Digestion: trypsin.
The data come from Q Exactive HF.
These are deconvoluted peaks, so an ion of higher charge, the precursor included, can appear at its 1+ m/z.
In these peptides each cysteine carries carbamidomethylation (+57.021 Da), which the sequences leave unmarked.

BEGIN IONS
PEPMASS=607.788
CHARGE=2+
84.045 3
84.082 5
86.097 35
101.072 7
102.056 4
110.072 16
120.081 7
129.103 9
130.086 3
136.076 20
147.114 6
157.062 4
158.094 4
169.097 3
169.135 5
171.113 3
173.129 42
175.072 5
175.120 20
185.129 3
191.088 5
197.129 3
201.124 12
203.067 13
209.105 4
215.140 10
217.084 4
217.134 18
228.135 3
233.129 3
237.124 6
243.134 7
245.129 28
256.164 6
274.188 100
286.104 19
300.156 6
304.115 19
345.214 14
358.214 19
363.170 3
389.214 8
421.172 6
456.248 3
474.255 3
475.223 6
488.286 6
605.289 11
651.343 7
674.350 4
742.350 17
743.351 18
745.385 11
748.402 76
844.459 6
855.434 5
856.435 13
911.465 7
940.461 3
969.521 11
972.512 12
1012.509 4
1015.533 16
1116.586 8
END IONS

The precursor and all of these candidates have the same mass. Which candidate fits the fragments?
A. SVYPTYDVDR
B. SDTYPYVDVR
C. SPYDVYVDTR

Choose B, SDTYPYVDVR. Counting the matched b and y ions gives 2 for A, 10 for B and 1 for C.

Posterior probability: 0.99
Peak assignments:
136.076 imm. Y
158.094 y1-NH3
175.072 a2
175.120 y1
203.067 b2
217.084 DT internal
274.188 y2
286.104 b3-H2O
304.115 b3
389.214 y3
475.223 PYVD internal
488.286 y4
651.343 y5
748.402 y6
911.465 y7
1012.509 y8